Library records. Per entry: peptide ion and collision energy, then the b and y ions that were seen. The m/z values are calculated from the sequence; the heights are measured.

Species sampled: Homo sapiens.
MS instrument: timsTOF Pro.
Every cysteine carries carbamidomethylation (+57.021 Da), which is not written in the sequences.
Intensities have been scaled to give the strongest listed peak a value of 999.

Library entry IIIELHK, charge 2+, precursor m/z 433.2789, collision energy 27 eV
284.172 863 y2
397.256 599 y3
526.298 536 y4
639.382 826 y5
752.466 999 y6

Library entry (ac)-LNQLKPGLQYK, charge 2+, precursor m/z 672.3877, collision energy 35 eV
270.145 139 b2
310.176 250 y2
398.203 414 b3
438.235 282 y3
511.287 353 b4
551.319 96 y4
608.340 168 y5
639.382 168 b5
705.393 999 y6
736.435 178 b6
833.488 275 y7
906.541 307 b8
946.572 143 y8
1034.599 164 b9
1074.631 189 y9
1188.674 146 y10

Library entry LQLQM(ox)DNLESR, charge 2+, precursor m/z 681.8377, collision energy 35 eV
242.150 637 b2
262.151 637 y2
355.234 293 b3
391.194 999 y3
483.293 698 b4
504.278 525 y4
618.321 482 y5
630.328 327 b5
733.348 715 y6
880.383 534 y7
972.482 500 b8
1008.441 586 y8
1121.526 207 y9

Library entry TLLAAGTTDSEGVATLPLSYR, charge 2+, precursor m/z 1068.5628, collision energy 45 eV
215.139 231 b2
328.223 276 b3
338.182 114 y2
399.260 374 b4
425.214 349 y3
470.297 207 b5
527.319 195 b6
538.298 187 y4
628.366 191 b7
635.351 999 y5
729.414 166 b8
748.435 292 y6
844.441 187 b9
849.483 349 y7
920.520 268 y8
931.473 150 b10
1019.588 215 y9
1060.516 329 b11
1076.610 215 y10
1117.537 203 b12
1205.652 57 y11
1216.606 296 b13
1287.643 53 b14
1292.684 211 y12
1388.690 142 b15
1407.711 187 y13
1508.759 138 y14
1609.807 207 y15

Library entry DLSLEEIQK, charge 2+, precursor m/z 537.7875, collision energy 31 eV
229.118 184 b2
275.171 165 y2
316.150 137 b3
388.255 103 y3
429.234 73 b4
517.298 178 y4
558.277 90 b5
646.341 748 y5
687.320 41 b6
759.425 444 y6
800.404 81 b7
846.457 999 y7
959.541 64 y8

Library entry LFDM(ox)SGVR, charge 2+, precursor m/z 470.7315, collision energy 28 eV
274.187 381 y2
331.209 216 y3
376.187 391 b3
418.241 237 y4
565.276 319 y5
680.303 999 y6
827.372 793 y7

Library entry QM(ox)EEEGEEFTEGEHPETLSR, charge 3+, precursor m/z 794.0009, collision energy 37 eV
276.101 315 b2
351.693 486 y6^2
405.144 160 b3
420.222 999 y7^2
476.283 118 y4
484.743 305 y8^2
513.254 764 y9^2
534.186 486 b4
577.775 513 y10^2
605.325 545 y5
628.299 289 y11^2
663.229 118 b5
701.833 497 y12^2
702.378 572 y6
720.250 224 b6
766.355 379 y13^2
830.876 267 y14^2
839.437 262 y7
849.293 224 b7
859.387 454 y15^2
888.339 320 b15^2
923.908 449 y16^2
968.480 315 y8
978.336 134 b8
988.429 251 y17^2
1025.501 182 y9
1052.951 443 y18^2
1126.468 358 y19^2
1154.544 219 y10
1226.452 342 b10
1255.591 337 y11
1402.660 278 y12
1531.702 208 y13

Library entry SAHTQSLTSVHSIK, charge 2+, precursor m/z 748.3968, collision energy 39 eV
296.135 758 b3
347.229 354 y3
397.183 870 b4
484.288 854 y4
525.242 886 b5
612.274 193 b6
670.388 419 y6
725.358 919 b7
771.436 758 y7
826.405 725 b8
971.552 387 y9
1012.506 886 b10
1099.611 725 y10
1149.565 741 b11
1200.658 999 y11

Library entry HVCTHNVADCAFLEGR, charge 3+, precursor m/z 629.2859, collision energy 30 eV
237.135 576 b2
361.183 260 y3
375.161 463 b6^2
424.695 497 b7^2
460.214 999 b8^2
474.267 689 y4
498.213 119 b4
517.727 841 b9^2
597.743 666 b10^2
621.336 367 y5
626.293 406 y11^2
633.261 514 b11^2
635.272 536 b5
692.373 344 y6
694.822 372 y12^2
706.795 310 b12^2
749.315 226 b6
825.362 446 y14^2
852.403 288 y7
856.369 288 b15^2
967.430 581 y8
1034.447 113 b9
1038.467 73 y9
1412.583 158 b12

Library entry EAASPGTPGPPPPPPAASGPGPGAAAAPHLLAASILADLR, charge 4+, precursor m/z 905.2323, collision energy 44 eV
288.203 999 y2
359.156 239 b4
474.267 451 y4
513.230 221 b6
587.351 690 y5
614.278 230 b7
700.435 451 y6
711.331 230 b8
768.352 230 b9
787.467 778 y7
858.504 300 y8
865.405 300 b10
914.526 424 y19^2
929.541 495 y9
962.458 106 b11
991.563 380 y21^2
1020.073 389 y22^2
1059.510 221 b12
1134.627 88 y25^2
1183.153 575 y26^2
1231.679 88 y27^2
1280.206 477 y28^2
1377.259 283 y30^2
1389.821 88 y13

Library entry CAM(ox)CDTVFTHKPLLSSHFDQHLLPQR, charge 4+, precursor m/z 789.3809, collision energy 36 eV
232.075 369 b2
379.110 556 b3
400.230 999 y3
446.262 428 y7^2
513.314 350 y4
539.141 256 b4
577.309 305 y9^2
620.233 423 b10^2
626.398 350 y5
645.839 374 y10^2
654.168 280 b5
684.281 241 b11^2
689.355 359 y11^2
732.871 251 y12^2
755.216 231 b6
763.457 266 y6
789.349 320 b13^2
789.413 300 y13^2
845.955 241 y14^2
854.284 187 b7
891.516 49 y7
894.481 344 y15^2
958.529 226 y16^2
1001.353 182 b8
1006.543 157 y8
1027.058 202 y17^2
1074.987 187 b18^2
1151.116 340 y19^2
1153.611 153 y9
1196.530 340 b20^2
1251.174 118 y21^2
1290.670 49 y10
1367.554 49 b11

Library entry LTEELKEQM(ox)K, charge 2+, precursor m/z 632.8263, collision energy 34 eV
215.139 422 b2
294.148 132 y2
344.182 261 b3
422.207 293 y3
473.224 917 b4
551.249 999 y4
586.308 95 b5
679.344 679 y5
714.403 150 b6
792.428 842 y6
843.446 307 b7
921.471 395 y7
971.504 143 b8
1050.514 245 y8
1118.540 61 b9
1151.561 168 y9

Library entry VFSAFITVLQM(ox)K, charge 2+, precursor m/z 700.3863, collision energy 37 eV
247.144 177 b2
294.148 386 y2
334.176 430 b3
405.213 243 b4
422.207 568 y3
535.291 729 y4
552.282 144 b5
634.359 309 y5
665.366 287 b6
735.407 999 y6
766.413 121 b7
848.491 337 y7
995.559 370 y8
1066.597 144 y9
1153.629 127 y10

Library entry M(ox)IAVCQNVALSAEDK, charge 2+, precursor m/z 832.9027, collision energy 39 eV
261.127 826 b2
262.140 266 y2
332.164 586 b3
391.182 486 y3
431.232 653 b4
462.219 440 y4
549.251 133 y5
662.336 173 y6
733.373 566 y7
832.441 793 y8
833.364 999 b7
932.433 67 b8
946.484 433 y9
1074.543 273 y10
1116.554 146 b10
1234.573 380 y11
1333.642 326 y12
1404.679 166 y13